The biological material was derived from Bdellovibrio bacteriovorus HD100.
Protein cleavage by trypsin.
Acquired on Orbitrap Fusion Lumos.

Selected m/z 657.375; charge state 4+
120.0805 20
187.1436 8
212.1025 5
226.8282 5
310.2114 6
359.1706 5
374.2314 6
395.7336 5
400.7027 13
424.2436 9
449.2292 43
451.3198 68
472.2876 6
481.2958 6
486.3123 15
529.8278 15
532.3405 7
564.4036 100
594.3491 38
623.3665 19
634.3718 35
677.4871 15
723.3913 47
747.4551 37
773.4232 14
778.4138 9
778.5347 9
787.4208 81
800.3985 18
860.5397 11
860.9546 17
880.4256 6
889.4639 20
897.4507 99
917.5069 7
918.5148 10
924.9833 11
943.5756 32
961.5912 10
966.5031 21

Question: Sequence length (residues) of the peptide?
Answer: Its length is 15 residues.

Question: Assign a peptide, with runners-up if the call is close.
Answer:
#1 [TMTpro]-SK[TMTpro]FSEEEQFGATIIK[TMTpro] 0.99

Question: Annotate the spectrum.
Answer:
* 564.4036 = y2
* 787.4208 = b8²⁺
* 451.3198 = y1
* 723.3913 = b7²⁺
* 594.3491 = b5²⁺
* 966.5031 = b12-H2O²⁺
* 889.4639 = b10²⁺
* 120.0805 = immonium F
* 860.9546 = b9²⁺
* 529.8278 = b4²⁺
* 677.4871 = y3
* 486.3123 = b3²⁺
* 924.9833 = b11²⁺
* 778.4138 = b8-H2O²⁺
* 778.5347 = y4
Probable second peptide in the scan: [TMTpro]-ESILLTIPPGSQAGQR [z=3] - b3 634.3718, b4 747.4551, y8 800.3985, b5 860.5397, y9 897.4507, b6 961.5912